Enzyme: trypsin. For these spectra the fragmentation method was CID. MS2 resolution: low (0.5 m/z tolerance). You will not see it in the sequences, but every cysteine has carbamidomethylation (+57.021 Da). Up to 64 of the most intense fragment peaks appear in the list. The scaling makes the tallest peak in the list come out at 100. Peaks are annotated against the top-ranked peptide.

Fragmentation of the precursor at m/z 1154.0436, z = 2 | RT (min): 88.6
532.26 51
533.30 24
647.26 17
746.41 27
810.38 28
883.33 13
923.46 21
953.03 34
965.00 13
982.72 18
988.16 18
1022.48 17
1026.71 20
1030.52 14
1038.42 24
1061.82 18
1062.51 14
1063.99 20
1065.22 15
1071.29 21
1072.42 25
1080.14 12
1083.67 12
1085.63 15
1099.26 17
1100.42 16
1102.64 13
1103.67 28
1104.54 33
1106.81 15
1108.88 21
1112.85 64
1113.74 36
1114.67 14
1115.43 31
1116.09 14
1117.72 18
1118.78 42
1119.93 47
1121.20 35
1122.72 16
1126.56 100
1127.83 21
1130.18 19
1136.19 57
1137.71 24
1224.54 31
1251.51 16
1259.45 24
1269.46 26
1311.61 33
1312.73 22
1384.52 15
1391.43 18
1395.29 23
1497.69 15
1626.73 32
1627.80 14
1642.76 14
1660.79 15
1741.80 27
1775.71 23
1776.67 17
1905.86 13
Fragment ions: y4 at 532.26, y5 at 647.26, y6 at 810.38, y7 at 923.46, y8 at 1038.42, y10 at 1224.54, y11 at 1311.61, y14 at 1626.73, y15 at 1741.80, y16++ at 953.03, y17++ at 1026.71, y19++ at 1118.78, b8 at 883.33, b12 at 1269.46, b13 at 1384.52, b14 at 1497.69, b15 at 1660.79, b16 at 1775.71, b12-H2O at 1251.51, b15-H2O at 1642.76, y4 13C at 533.30, y11 13C at 1312.73, y14 13C at 1627.80, b16 13C at 1776.67
Rank 1: AALFYDN[+0.9840]SLSGEDIYDPFLR
Estimated confidence: probable
Modifications: deamidation on N7
Elemental formula: C106H151N23O35
Calculated mass: 2306.0743 Da
Precursor error: -0.7 ppm
Intensity explained: 37%
Bond coverage: 13 of 19